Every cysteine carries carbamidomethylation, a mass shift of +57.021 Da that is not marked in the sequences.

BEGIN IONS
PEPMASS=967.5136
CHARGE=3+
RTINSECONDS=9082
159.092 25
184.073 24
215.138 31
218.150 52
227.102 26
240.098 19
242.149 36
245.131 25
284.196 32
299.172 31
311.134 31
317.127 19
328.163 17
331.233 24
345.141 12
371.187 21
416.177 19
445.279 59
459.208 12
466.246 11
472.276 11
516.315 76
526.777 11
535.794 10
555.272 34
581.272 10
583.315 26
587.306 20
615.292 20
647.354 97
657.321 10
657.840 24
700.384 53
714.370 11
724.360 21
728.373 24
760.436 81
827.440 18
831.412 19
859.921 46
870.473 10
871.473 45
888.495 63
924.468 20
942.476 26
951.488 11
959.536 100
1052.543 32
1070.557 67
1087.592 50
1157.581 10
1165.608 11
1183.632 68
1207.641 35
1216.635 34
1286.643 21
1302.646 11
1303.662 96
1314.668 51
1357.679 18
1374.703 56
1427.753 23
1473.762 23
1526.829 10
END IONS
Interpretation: LKTLEDPWSIMLVASEQAQLMANLAK
Posterior probability: 99%
Modified residues: none; Formula: C129H214N32O39S2; Calculated monoisotopic mass: 2899.5187 Da; Intensity explained: 78%; Neutral mass: 2899.519 Da
Labelled peaks:
159.092: Imm-W
215.138: int. TL
218.150: y2
242.149: int. QL
245.131: int. IM
284.196: int. LVA
299.172: int. ANL
317.127: int. MAN
328.163: int. QAQ
331.233: y3
345.141: int. SEQ
416.177: int. ASEQ
445.279: y4
459.208: int. TLED
472.276: int. KTLE
516.315: y5
526.777: b9-H2O++
535.794: y10-NH3++
583.315: b10-H2O++
615.292: int. PWSIM
647.354: y6
657.840: b11++
700.384: b6
728.373: y14-H2O++
760.436: y7
871.473: y8-NH3
888.495: y8
959.536: y9
1052.543: y19++
1070.557: b9
1087.592: y10
1165.608: b10-H2O
1183.632: b10
1216.635: y11
1286.643: y12-NH3
1303.662: y12
1314.668: b11
1357.679: y13-NH3
1374.703: y13
1427.753: b12
1473.762: y14
1526.829: b13

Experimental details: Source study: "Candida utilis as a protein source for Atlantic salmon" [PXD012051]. Sample from Salmo salar. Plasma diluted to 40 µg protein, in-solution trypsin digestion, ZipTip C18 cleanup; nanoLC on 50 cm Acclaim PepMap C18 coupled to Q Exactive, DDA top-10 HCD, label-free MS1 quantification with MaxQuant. Recorded for this sample: material: blood plasma. Digested with trypsin. Instrument for these spectra: Q Exactive.